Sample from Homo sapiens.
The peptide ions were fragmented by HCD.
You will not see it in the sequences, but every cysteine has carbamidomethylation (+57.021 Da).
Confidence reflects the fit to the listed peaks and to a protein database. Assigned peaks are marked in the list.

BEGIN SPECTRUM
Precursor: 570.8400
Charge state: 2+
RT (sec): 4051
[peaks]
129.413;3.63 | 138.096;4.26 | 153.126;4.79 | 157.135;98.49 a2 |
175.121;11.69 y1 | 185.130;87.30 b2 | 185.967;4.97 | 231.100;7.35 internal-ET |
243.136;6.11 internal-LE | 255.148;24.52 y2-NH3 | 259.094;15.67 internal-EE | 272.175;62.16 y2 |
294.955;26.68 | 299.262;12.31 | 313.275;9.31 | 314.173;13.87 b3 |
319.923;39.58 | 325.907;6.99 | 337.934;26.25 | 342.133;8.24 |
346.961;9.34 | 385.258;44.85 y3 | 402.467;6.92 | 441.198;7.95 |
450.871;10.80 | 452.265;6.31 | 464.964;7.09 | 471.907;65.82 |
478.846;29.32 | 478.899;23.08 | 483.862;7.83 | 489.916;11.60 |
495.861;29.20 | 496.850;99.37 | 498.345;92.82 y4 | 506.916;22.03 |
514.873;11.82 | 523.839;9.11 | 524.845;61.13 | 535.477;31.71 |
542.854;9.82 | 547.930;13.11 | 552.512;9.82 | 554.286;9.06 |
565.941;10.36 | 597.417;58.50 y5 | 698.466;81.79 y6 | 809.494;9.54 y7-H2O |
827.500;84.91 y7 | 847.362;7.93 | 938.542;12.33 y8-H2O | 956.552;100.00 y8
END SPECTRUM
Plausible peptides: {"ALEETVLIPR": 0.99}
Elemental formula: C51H89N13O16; Precursor mass error: +9.1 ppm; Precursor neutral mass: 1139.665 Da